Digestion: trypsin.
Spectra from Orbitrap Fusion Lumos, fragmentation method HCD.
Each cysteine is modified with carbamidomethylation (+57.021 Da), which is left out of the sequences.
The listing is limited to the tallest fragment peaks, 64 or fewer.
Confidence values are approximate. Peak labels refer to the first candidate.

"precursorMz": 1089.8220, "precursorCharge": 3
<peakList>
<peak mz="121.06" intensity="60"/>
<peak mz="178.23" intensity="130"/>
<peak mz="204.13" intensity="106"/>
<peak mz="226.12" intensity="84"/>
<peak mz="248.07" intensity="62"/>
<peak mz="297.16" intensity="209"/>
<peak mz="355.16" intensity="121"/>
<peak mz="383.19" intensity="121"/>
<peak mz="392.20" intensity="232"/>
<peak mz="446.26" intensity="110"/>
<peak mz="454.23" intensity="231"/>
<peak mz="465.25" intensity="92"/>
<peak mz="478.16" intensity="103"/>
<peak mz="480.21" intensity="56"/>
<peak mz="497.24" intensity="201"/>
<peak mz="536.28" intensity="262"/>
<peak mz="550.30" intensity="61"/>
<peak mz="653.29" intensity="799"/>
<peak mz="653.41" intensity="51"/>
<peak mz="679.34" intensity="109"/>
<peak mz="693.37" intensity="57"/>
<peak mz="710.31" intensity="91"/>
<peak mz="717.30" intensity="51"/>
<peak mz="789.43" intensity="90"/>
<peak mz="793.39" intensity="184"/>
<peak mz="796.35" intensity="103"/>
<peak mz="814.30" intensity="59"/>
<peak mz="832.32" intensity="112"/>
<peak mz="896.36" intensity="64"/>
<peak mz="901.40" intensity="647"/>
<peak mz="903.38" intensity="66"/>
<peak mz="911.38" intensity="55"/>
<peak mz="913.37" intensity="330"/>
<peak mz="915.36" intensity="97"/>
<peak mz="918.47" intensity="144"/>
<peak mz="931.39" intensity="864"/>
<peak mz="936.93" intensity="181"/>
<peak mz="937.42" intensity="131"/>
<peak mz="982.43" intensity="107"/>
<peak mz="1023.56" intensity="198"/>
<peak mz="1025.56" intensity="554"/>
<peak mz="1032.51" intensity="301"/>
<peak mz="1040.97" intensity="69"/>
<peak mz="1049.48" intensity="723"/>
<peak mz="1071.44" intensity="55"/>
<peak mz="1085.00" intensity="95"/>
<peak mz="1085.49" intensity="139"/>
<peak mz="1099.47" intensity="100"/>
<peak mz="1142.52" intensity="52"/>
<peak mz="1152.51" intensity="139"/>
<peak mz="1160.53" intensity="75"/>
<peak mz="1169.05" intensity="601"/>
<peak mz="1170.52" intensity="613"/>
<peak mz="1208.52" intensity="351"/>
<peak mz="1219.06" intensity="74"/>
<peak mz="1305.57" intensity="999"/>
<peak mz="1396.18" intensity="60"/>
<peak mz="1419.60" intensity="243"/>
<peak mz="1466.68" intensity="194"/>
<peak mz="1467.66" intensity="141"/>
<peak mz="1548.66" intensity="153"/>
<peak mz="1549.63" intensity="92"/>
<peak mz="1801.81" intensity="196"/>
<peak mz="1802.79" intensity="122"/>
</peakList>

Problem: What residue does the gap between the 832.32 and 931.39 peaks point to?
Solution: The two peaks differ by 99.07; this matches valine (V), residue mass 99.07.

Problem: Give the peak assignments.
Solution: y2 204.13, y4 392.20, y7 796.35, y8 911.38, y9 982.43, y11 1208.52, y12 1305.57, y12²⁺ 653.29, y13 1419.60, y13²⁺ 710.31, y14 1548.66, y17 1801.81, y17²⁺ 901.40, y18²⁺ 936.93, y20²⁺ 1049.48, y21²⁺ 1085.00, y23²⁺ 1169.05, b2 248.07, b4 478.16, b7 832.32, b8 931.39, b10 1099.47, b11 1170.52, b14 1466.68, y20-NH3²⁺ 1040.97, y23-NH3²⁺ 1160.53, b7-H2O 814.30, b8-H2O 913.37, b11-H2O 1152.51, a11 1142.52, internal-PQ 226.12, internal-APQ 297.16, internal-PEQ 355.16, internal-PGVE 383.19, internal-PEQV 454.23, internal-PAAPQ 465.25, internal-PGVEN 497.24, internal-PAAPQA 536.28, internal-PQAPGV 550.30

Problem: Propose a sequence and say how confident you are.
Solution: CSETPEQVPAAPQAPGVENPPEADCMIGMGK [0.99]

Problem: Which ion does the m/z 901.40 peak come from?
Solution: The ion y17²⁺ gives the peak at m/z 901.40; it corresponds to the last 17 residues (PGVENPPEADCMIGMGK), charge 2+.

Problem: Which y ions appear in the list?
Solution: y2, y4, y7, y8, y9, y11, y12, y13, y14, y17, y18, y20, y21 and y23.